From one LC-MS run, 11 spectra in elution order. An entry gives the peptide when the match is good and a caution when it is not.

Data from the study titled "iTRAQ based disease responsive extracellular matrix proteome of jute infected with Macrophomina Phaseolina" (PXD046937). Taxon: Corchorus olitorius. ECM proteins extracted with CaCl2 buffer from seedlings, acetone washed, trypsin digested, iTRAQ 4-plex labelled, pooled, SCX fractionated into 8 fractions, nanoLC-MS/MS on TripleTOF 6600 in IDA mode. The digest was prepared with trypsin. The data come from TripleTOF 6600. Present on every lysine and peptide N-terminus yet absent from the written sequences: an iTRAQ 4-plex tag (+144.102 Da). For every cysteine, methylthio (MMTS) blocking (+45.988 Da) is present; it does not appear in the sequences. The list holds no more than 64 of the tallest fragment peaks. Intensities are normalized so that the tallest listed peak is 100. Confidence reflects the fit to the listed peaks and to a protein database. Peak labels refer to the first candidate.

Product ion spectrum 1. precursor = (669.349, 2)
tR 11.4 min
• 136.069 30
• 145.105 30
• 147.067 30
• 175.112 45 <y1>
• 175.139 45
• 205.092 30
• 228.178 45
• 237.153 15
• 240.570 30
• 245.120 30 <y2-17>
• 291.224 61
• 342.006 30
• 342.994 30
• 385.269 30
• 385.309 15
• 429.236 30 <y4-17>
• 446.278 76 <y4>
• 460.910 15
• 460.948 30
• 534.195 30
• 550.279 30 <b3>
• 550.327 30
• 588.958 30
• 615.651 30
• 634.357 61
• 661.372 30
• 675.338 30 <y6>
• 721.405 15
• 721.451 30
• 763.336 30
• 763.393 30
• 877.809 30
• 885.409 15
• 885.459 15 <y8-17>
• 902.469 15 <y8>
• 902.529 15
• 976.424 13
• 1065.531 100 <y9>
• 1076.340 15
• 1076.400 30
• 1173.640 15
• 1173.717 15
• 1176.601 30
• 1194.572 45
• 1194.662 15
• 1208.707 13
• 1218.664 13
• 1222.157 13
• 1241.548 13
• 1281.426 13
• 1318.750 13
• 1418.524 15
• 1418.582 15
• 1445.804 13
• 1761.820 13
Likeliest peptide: QYNLNDAISR (confidence 0.95)
Monoisotopic mass: 1336.6857 Da
Intensity explained: 24%
Bonds covered: 6 of 9
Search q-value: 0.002
Taxon: Corchorus olitorius
Measured neutral mass: 1336.683 Da

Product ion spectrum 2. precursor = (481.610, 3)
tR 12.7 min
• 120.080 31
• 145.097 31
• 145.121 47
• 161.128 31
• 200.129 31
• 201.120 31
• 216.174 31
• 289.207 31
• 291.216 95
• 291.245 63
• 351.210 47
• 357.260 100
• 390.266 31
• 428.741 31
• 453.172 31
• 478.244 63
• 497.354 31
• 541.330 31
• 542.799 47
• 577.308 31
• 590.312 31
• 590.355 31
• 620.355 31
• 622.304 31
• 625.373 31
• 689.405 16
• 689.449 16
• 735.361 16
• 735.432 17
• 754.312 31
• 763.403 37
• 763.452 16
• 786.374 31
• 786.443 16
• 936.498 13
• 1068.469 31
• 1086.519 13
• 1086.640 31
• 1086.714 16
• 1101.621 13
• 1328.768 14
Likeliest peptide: unassigned
Measured neutral mass: 1441.808 Da

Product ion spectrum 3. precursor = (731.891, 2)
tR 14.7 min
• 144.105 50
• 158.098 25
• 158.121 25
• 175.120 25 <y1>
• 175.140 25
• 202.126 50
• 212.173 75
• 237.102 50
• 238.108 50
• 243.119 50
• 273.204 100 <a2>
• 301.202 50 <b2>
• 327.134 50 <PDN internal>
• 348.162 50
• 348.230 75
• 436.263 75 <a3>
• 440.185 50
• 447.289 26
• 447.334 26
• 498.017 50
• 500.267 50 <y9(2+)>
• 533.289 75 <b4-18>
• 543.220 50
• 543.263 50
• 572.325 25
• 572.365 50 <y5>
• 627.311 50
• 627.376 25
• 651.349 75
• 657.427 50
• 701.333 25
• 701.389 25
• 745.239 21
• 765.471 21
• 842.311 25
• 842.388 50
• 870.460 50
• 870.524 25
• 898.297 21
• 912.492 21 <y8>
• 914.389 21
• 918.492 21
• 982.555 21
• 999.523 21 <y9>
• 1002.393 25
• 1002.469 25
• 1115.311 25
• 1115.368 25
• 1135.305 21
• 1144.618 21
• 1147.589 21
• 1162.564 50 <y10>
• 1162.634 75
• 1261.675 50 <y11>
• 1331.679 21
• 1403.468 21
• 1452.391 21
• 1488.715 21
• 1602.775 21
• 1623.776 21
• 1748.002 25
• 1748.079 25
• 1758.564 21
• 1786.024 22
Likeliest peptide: GVYSQPDNLLGR (confidence 0.90)
Monoisotopic mass: 1461.7698 Da
Intensity explained: 26%
Bonds covered: 6 of 11
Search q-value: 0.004
Taxon: Corchorus olitorius
Measured neutral mass: 1461.767 Da

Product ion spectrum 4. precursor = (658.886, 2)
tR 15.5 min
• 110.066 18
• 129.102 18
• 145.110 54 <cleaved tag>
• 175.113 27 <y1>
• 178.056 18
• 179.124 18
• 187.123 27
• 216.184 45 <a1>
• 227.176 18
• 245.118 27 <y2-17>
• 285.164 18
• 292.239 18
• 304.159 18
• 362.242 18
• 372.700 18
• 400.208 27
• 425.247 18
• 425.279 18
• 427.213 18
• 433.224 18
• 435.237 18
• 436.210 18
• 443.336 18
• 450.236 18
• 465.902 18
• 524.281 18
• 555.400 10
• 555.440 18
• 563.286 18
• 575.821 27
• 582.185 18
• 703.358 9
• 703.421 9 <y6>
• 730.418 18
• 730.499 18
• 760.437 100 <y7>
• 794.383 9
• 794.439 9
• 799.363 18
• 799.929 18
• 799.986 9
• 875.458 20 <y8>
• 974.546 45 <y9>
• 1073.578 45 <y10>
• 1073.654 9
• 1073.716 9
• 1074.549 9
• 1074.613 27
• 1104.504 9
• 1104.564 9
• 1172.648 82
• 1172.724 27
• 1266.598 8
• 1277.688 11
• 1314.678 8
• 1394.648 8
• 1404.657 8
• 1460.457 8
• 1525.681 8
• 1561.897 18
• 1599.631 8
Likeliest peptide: VVVDGNLITSR (confidence 0.95)
Monoisotopic mass: 1315.7581 Da
Intensity explained: 30%
Bonds covered: 6 of 10
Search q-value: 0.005
Taxon: Corchorus olitorius
Measured neutral mass: 1315.757 Da

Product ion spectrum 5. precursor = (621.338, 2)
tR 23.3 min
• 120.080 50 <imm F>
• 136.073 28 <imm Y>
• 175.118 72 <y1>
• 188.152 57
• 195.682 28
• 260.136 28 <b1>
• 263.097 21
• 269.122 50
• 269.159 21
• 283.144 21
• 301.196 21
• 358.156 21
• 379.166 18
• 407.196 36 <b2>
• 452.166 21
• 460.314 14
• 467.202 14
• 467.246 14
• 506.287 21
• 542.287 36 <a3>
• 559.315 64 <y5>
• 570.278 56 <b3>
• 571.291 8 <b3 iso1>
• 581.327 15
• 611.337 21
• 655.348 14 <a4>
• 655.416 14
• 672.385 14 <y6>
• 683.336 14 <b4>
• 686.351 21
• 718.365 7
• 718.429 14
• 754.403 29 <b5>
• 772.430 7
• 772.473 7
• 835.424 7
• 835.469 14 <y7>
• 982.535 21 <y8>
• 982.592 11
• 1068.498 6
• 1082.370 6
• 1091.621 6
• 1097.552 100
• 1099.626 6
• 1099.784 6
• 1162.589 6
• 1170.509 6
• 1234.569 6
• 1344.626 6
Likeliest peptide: DFYIAAIER (confidence 0.90)
Monoisotopic mass: 1240.6574 Da
Intensity explained: 44%
Bonds covered: 6 of 8
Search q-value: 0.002
Taxon: Corchorus olitorius
Measured neutral mass: 1240.661 Da

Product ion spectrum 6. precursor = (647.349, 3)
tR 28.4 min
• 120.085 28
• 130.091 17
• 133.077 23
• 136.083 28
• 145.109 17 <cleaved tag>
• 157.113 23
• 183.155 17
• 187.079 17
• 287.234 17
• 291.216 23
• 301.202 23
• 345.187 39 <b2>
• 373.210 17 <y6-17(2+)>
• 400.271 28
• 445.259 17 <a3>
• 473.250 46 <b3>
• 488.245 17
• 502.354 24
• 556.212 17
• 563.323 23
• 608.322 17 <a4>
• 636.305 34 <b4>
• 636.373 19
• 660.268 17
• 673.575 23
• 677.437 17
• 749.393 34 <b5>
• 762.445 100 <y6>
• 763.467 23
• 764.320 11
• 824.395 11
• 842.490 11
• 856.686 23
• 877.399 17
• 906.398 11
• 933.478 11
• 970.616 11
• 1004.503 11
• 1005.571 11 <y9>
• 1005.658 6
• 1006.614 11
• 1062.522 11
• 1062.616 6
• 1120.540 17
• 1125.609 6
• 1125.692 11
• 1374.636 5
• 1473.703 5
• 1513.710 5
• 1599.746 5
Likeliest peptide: AEQYLADSGVPYTIIR (confidence 0.90)
Monoisotopic mass: 1939.0173 Da
Intensity explained: 35%
Bonds covered: 6 of 15
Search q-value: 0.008
Taxon: Corchorus olitorius
Measured neutral mass: 1939.025 Da

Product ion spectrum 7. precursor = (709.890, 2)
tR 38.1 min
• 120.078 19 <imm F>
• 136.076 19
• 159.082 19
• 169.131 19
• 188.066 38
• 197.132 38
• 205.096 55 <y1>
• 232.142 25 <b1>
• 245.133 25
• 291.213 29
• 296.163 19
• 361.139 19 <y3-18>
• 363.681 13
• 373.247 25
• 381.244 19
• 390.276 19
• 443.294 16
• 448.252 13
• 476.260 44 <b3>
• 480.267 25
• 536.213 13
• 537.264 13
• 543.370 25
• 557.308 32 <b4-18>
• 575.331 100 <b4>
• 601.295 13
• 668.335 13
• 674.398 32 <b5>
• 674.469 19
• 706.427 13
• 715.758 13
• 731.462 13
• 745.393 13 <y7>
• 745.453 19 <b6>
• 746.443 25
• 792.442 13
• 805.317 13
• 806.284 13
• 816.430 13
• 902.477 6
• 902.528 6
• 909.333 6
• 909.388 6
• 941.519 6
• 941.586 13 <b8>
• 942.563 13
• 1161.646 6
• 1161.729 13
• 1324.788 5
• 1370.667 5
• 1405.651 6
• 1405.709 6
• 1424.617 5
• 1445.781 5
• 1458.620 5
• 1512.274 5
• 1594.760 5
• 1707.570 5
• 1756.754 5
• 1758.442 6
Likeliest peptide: SPFVVAPVVSSW (confidence 0.90)
Monoisotopic mass: 1417.7727 Da
Intensity explained: 36%
Bonds covered: 7 of 11
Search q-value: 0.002
Taxon: Corchorus olitorius
Measured neutral mass: 1417.765 Da

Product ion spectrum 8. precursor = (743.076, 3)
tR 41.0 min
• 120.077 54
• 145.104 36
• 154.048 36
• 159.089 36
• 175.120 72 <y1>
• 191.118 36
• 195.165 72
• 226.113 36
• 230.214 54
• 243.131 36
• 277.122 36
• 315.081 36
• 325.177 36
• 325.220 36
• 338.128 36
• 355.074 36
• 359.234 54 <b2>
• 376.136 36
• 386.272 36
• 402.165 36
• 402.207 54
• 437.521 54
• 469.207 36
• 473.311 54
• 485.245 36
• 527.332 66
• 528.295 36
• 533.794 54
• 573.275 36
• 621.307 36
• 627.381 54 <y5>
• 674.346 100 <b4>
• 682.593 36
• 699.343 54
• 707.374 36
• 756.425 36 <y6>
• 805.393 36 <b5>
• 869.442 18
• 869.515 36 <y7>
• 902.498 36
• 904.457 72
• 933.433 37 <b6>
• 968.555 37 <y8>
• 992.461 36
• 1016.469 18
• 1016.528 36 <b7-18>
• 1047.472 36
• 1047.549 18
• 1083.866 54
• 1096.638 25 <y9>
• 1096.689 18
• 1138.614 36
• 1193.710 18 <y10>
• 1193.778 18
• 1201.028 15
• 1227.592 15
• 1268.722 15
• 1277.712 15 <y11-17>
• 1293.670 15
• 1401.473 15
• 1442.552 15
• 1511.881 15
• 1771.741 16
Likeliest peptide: TLWEMQTPQVIEPELLR (confidence 0.90)
Monoisotopic mass: 2226.1840 Da
Intensity explained: 24%
Bonds covered: 11 of 16
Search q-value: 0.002
Taxon: Corchorus olitorius
Measured neutral mass: 2226.206 Da

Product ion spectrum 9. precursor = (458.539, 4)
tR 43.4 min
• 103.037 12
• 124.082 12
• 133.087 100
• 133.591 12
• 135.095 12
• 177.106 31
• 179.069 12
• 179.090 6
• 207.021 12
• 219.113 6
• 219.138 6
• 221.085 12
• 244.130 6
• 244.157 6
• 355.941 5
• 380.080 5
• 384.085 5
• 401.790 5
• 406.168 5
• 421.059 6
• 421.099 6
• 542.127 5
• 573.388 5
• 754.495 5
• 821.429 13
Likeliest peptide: none found
Measured neutral mass: 1830.127 Da

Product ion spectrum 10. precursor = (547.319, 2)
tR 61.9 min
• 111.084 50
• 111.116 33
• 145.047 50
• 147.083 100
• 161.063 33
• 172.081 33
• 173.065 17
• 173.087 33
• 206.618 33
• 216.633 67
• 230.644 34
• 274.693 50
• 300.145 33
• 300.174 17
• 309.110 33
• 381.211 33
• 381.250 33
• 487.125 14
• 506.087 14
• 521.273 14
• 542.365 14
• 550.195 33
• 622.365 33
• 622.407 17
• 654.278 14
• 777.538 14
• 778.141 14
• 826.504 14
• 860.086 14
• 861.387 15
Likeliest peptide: unassigned
Measured neutral mass: 1092.623 Da

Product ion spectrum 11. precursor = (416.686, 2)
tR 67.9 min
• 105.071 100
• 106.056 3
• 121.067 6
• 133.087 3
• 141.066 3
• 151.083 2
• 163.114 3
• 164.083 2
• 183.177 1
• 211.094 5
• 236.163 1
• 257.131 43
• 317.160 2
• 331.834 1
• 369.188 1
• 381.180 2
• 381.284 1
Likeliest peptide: none found
Measured neutral mass: 831.357 Da